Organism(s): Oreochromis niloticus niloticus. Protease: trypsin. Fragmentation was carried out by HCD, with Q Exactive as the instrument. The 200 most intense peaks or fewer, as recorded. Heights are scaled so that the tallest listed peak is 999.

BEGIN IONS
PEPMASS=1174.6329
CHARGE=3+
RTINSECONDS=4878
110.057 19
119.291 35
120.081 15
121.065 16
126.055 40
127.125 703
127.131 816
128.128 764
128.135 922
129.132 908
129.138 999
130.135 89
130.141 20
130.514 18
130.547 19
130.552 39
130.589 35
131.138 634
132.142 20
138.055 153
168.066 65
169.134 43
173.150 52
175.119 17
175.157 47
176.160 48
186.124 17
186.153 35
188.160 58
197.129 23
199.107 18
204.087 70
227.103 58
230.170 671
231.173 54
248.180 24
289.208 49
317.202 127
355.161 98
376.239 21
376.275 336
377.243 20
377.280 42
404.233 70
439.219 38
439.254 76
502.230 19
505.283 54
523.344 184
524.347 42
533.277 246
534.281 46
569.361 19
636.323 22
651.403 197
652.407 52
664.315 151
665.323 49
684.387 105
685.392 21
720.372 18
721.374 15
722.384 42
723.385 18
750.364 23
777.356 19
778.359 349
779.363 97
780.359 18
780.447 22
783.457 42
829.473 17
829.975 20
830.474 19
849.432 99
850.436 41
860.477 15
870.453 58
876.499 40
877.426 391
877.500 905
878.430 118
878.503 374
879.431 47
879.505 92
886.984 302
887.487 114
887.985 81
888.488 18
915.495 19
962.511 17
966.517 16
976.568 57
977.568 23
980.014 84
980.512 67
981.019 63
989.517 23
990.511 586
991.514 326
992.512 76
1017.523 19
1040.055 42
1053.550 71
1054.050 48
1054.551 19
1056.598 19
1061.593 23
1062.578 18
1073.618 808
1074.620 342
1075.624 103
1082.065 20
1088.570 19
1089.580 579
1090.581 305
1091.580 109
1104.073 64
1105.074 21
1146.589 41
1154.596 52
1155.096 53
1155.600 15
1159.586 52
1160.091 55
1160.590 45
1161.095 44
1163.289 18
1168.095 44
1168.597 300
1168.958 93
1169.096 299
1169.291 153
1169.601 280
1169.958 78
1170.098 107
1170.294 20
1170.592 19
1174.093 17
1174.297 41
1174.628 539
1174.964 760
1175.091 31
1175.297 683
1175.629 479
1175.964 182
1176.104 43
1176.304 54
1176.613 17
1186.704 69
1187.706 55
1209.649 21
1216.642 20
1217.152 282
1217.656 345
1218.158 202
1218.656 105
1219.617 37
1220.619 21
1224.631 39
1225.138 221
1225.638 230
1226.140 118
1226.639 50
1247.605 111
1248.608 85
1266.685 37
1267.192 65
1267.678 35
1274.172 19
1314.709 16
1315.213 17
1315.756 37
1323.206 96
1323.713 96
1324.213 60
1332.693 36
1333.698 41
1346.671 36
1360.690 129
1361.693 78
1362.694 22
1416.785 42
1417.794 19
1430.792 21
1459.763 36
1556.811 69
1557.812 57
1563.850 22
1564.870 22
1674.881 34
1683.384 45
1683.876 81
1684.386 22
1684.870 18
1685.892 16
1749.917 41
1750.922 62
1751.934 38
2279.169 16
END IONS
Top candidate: [TMT6plex]-SSEMNVLVPNK[TMT6plex]DGEFTEIPVPEQFK[TMT6plex] (confident)
Monoisotopic mass: 3520.8732 Da
Precursor mass error: +1.0 ppm
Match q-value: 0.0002
Source protein: Adenylyl cyclase-associated protein (CAP1, I3K7S3)
Residues whose order the peaks leave open: P9-K11
Interpreted peaks:
ion	m/z
tag reporter	129.14
tag reporter	128.14
tag reporter	129.13
y5	877.50
tag reporter	127.13
y7	1073.62
tag reporter	128.13
precursor^3+ iso1	1174.96
tag reporter	127.13
precursor^3+ iso2	1175.30
cleaved tag	230.17
tag reporter	131.14
b7	990.51
b8	1089.58
precursor^3+	1174.63
precursor^3+ iso3	1175.63
b6	877.43
y5 iso1	878.50
b5	778.36
y17^2+ iso1	1217.66
y7 iso1	1074.62
y1	376.28
b7 iso1	991.51
b8 iso1	1090.58
b12^2+	886.98
b17^2+	1168.60
b17^2+ iso1	1169.10
y17^2+	1217.15
b17^2+ iso2	1169.60
b3	533.28
b18^2+ iso1	1225.64
b18^2+	1225.14
y17^2+ iso2	1218.16
y3	651.40
y2	523.34
precursor-17^3+ iso1	1169.29
b4	664.32
b1	317.20
b6 iso1	878.43
b18^2+ iso2	1226.14
b12^2+ iso1	887.49
b8 iso2	1091.58
b17^2+ iso3	1170.10
int(PNK[TMT6plex]D)	684.39
y17^2+ iso3	1218.66
y7 iso2	1075.62
a6	849.43
int(PEQ)	355.16
b5 iso1	779.36
b20^2+	1323.21
b20^2+ iso1	1323.71
precursor-17^3+	1168.96
y5 iso2	879.51
tag reporter	130.14
b14^2+	980.01
b12^2+ iso2	887.99
b7 iso2	992.51
y5^2+	439.25
b15^2+	1053.55
b2	404.23
y8	1186.70
b14^2+ iso1	980.51
y18^2+ iso1	1267.19
b16^2+	1104.07
b14^2+ iso2	981.02
y13 iso1	1750.92
b20^2+ iso2	1324.21
int(PE)	227.10
int(PNK[TMT6plex]DGE)	870.45
y6	976.57
b17-18^2+ iso1	1160.09
y8 iso1	1187.71
cleaved tag iso1	231.17
a3	505.28
b17-18^2+	1159.59
y3 iso1	652.41
b18^2+ iso3	1226.64
b4 iso1	665.32
a1	289.21
b15^2+ iso1	1054.05
b6 iso2	879.43
b3 iso1	534.28
b17-18^2+ iso2	1160.59
b17-18^2+ iso3	1161.10
int(VP-28)	169.13
y2 iso1	524.35
y10	1416.79
y1 iso1	377.28
y13	1749.92
a6 iso1	850.44
y13 iso2	1751.93
y9	1315.76
y18^2+	1266.69
y12-18	1674.88
y6 iso1	977.57
int(VP)	197.13
a5	750.36
a4	636.32
y11	1563.85
y4	780.45
a2	376.24
int(PNK[TMT6plex]D) iso1	685.39
tag reporter	130.14
b11^2+ iso1	829.98
tag reporter iso1	132.14
y7-17	1056.60
int(PNK[TMT6plex])	569.36
b11^2+ iso2	830.47
b15^2+ iso2	1054.55
int(PEQF)	502.23
y10 iso1	1417.79
b13^2+	915.50
int(PE-28)	199.11
b5 iso2	780.36
b12^2+ iso3	888.49
b11^2+	829.47
a7	962.51
y5-17	860.48
F immonium	120.08